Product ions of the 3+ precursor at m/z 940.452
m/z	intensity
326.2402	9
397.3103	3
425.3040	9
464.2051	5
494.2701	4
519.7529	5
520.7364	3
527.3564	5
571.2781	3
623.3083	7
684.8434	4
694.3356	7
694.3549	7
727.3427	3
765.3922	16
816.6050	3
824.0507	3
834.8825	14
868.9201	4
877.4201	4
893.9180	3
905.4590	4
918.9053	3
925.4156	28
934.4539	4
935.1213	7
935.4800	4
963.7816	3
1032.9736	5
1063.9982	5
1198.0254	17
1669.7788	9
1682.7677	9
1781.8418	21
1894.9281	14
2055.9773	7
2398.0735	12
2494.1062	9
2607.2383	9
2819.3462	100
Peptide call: IVLVTDDPDRENEGDLIC[+57.0215]AAEFATR
Estimated probability: 0.90
Not ruled out: -
Mods: carbamidomethylation on C18 | Molecular formula: C119H191N33O44S | Calculated monoisotopic mass: 2818.3443 Da | Share of listed intensity explained: 70% | Bond coverage: 10 of 24 | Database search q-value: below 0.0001
Annotated peaks: 2819.3462 precursor, 925.4156 y8, 1781.8418 b16, 1198.0254 y21²⁺, 765.3922 y7, 834.8825 b15²⁺, 1894.9281 b17, 425.3040 b4, 2494.1062 y22, 326.2402 b3, 2607.2383 y23, 694.3549 y6, 623.3083 y5, 519.7529 y9²⁺, 934.4539 precursor-H2O³⁺, 494.2701 y4

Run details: Protein digestion was performed with trypsin.